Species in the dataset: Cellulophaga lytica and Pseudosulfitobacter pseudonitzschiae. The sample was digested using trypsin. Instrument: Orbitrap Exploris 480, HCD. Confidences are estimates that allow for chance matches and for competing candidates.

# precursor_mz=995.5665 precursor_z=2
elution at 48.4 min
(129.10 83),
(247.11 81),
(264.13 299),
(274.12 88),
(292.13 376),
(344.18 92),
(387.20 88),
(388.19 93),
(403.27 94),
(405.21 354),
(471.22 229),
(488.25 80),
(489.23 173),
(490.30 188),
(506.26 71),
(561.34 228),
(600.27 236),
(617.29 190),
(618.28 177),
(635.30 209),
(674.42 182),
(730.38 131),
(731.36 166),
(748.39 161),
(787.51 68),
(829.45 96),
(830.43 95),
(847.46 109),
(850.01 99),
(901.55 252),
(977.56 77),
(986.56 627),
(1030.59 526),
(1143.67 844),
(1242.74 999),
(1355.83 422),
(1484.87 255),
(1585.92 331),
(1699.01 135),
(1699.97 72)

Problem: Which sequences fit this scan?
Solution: QYLTEIVIENILASGAKK (prob. 0.99)

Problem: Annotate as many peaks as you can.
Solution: y1-H2O 129.10, a2 264.13, b2-H2O 274.12, b2 292.13, int LTE 344.18, b3-H2O 387.20, b3-NH3 388.19, y4 403.27, b3 405.21, b4-H2O 488.25, b4-NH3 489.23, y5 490.30, b4 506.26, y6 561.34, b5-H2O 617.29, b5-NH3 618.28, b5 635.30, y7 674.42, b6-H2O 730.38, b6-NH3 731.36, b6 748.39, y8 787.51, b7-H2O 829.45, b7-NH3 830.43, b7 847.46, y16²⁺ 850.01, y9 901.55, p-H2O²⁺ 986.56, y10 1030.59, y11 1143.67, y12 1242.74, y13 1355.83, y14 1484.87, y15 1585.92, y16 1699.01

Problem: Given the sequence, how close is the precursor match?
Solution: Calculated m/z 995.5646 implies an error of +1.9 ppm.

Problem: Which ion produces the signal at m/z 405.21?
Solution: The peak at m/z 405.21 is b3: the first 3 residues (QYL), charge 1+.